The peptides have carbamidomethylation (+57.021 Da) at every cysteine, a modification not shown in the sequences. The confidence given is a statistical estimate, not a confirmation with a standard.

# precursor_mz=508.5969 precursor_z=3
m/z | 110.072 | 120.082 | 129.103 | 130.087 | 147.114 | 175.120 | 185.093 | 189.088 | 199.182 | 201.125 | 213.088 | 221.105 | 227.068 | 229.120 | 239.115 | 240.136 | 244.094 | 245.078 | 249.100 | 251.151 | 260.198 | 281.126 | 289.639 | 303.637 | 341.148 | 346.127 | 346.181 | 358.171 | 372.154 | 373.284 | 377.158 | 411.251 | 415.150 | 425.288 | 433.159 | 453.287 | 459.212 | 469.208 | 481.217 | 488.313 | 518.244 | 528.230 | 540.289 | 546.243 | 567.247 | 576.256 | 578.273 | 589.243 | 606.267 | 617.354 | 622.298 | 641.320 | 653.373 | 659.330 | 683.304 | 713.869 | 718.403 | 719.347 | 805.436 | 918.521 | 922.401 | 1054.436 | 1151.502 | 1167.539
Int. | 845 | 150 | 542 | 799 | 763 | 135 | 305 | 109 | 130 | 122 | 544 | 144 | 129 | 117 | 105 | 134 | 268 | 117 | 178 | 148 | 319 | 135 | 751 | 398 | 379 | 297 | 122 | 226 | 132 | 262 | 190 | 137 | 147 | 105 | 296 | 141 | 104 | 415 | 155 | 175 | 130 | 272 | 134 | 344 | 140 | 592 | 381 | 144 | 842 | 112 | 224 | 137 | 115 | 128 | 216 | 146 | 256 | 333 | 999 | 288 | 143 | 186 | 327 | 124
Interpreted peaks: 110.07 -> immonium H; 129.10 -> y1-H2O; 130.09 -> y1-NH3; 147.11 -> y1; 185.09 -> a2; 189.09 -> ST internal; 201.13 -> LS internal; 213.09 -> b2; 227.07 -> ED-H2O internal; 229.12 -> DL internal; 244.09 -> DQ internal; 245.08 -> ED internal; 251.15 -> HL internal; 260.20 -> y2; 303.64 -> b5^2; 341.15 -> b3; 346.13 -> TED internal; 372.15 -> DQQ internal; 373.28 -> y3; 433.16 -> STED internal; 459.21 -> TEDL internal; 469.21 -> b4; 488.31 -> y4; 567.25 -> b10-H2O^2; 576.26 -> b10^2; 578.27 -> a5; 589.24 -> b5-NH3; 606.27 -> b5; 617.35 -> y5; 713.87 -> y12^2; 718.40 -> y6; 719.35 -> b6; 805.44 -> y7; 918.52 -> y8; 1151.50 -> b10
What it could be:
  PDQQHLSTEDLIK (very high, 99%)
Mods: none | Elemental formula: C65H106N18O24 | Explained intensity: 70% | Source protein: Centrosomal protein of 76 kDa (CEP76, Q8TAP6) | Organism: Homo sapiens | Precursor neutral mass: 1522.769 Da

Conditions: The sample analysed here came from Homo sapiens. The spectra were recorded with HCD fragmentation.